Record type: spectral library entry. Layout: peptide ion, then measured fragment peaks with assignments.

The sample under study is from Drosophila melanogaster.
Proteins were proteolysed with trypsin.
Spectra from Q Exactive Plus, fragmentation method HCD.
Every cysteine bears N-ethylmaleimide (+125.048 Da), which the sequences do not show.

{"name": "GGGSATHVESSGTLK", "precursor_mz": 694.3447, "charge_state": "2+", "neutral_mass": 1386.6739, "peaks": {"97.1685": 1777,"97.1717": 1289,"129.1025": [4235, "y1-H2O"],"130.0866": [2904, "y1-NH3"],"147.1130": [5393, "y1"],"175.1194": 887,"259.1044": [1733, "b4"],"260.1975": [2882, "y2"],"295.1040": 868,"395.1700": 1063,"413.1790": [1312, "b6-H2O"],"418.2672": [1142, "y4"],"461.2060": 958,"479.2553": [2551, "y9++"],"529.7763": [5100, "y10++"],"540.2532": [969, "a7"],"550.2354": [969, "b7-H2O"],"565.2508": 950,"565.2970": [1515, "y11++"],"565.8004": [1809, "y11++ 13C"],"568.2489": [1816, "b7"],"592.3333": [2937, "y6"],"609.3153": 1249,"637.3268": [2297, "y13++"],"666.3358": 931,"667.3182": [2599, "b8"],"676.3367": 2942,"685.3386": [9999, "precursor-H2O++"],"721.3721": [5463, "y7"],"796.3611": [2118, "b9"],"820.4401": [5177, "y8"],"957.5003": [5293, "y9"],"1058.5477": [3481, "y10"],"1110.4843": [1868, "b13-H2O"],"1118.0905": 1007,"1128.4978": [2611, "b13"],"1224.5780": 1193,"1241.5795": [2304, "b14"],"1242.6039": 879,"1362.9307": 910}}
Reliability: near certain